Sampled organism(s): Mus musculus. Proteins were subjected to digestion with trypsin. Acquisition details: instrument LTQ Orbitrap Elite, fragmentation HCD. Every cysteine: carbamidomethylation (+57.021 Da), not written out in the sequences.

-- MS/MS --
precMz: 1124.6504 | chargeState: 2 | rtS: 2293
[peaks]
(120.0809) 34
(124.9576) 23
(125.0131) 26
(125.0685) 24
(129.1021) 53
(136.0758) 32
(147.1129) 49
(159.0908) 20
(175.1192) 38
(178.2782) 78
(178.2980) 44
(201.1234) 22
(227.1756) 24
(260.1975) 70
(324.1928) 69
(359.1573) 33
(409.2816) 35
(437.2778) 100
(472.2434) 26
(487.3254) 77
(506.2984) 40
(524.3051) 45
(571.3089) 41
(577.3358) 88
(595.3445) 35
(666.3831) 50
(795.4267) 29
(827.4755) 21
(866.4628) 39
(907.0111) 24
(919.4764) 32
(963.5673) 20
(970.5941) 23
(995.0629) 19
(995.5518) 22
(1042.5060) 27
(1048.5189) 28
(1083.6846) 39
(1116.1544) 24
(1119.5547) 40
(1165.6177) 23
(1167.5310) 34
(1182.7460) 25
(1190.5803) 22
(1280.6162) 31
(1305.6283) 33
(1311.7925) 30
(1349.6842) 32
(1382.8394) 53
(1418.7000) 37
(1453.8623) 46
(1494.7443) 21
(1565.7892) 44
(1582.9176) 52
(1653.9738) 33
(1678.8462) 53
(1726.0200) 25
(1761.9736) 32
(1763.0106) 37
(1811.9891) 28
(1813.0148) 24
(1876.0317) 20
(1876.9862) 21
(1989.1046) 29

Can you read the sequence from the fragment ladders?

The neutral mass is 2247.286 Da for the 2+ precursor at m/z 1124.6504.

y series (read from the C-terminus; start 19.018, water plus a proton):
y1 147.1129: +128.0951 = K
y2 260.1975: +113.0846 = L/I
y4 487.3254: +227.1279 = a gap that could be A + R, or L/I + N, or Q + V
y ion 970.5941: +483.2687 = an open gap
y ion 1083.6846: +113.0905 = L/I
y ion 1182.7460: +99.0614 = V
y ion 1311.7925: +129.0465 = E
y ion 1382.8394: +71.0469 = A
y ion 1453.8623: +71.0229 = A
y ion 1582.9176: +129.0553 = E
y ion 1653.9738: +71.0562 = A
MH+ exceeds the last y ion by 594.32, corresponding to an open gap

The b ions, taken from the N-terminus, build up from a proton (1.007):
b ion 324.1928: +323.1855 = an open gap
b ion 437.2778: +113.0850 = L/I
b ion 524.3051: +87.0273 = S
b ion 595.3445: +71.0394 = A
b ion 666.3831: +71.0386 = A
b ion 795.4267: +129.0436 = E
b ion 866.4628: +71.0361 = A
b ion 1165.6177: +299.1549 = a gap that could be L/I + W
b ion 1761.9736: +596.3559 = an open gap
b ion 1876.0317: +114.0581 = N
b ion 1989.1046: +113.0729 = L/I
Gap between the last b ion and the whole peptide (MH+, less water): 241.18 = a gap that could be K + L/I

Sequence with mass gaps: [gap 323.1855]LSAAEAAEVL[gap 483.2687]NLLK. Leu and Ile weigh the same, so both are written L.

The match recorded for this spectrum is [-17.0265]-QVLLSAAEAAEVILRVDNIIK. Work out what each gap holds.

- [-17.0265]-QVL: calculated 323.185, observed 323.1855
- LRVD: calculated 483.281, observed 483.2687
The whole peptide comes to 2247.284 Da, against 2247.286 measured.

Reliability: 0.99
Peak identities: 437.2778 = b4, 577.3358 = b6-18, 487.3254 = y4, 260.1975 = y2, 324.1928 = b3, 1382.8394 = y12, 129.1021 = y1-18, 1582.9176 = y14, 666.3831 = b7, 147.1129 = y1, 1453.8623 = y13, 524.3051 = b5, 506.2984 = b5-18, 866.4628 = b9, 1083.6846 = y9, 409.2816 = a4, 595.3445 = b6, 359.1573 = int. SAAE, 1653.9738 = y15, 919.4764 = b10-18, 1761.9736 = b17, 1311.7925 = y11, 1989.1046 = b19, 795.4267 = b8, 1811.9891 = y17, 1048.5189 = b11-18, 1182.7460 = y10, 1116.1544 = p-17^2+, 227.1756 = int. LL, 970.5941 = y8, 1165.6177 = b12, 201.1234 = int. LS, 827.4755 = y15^2+, 1876.0317 = b18, 995.0629 = b19^2+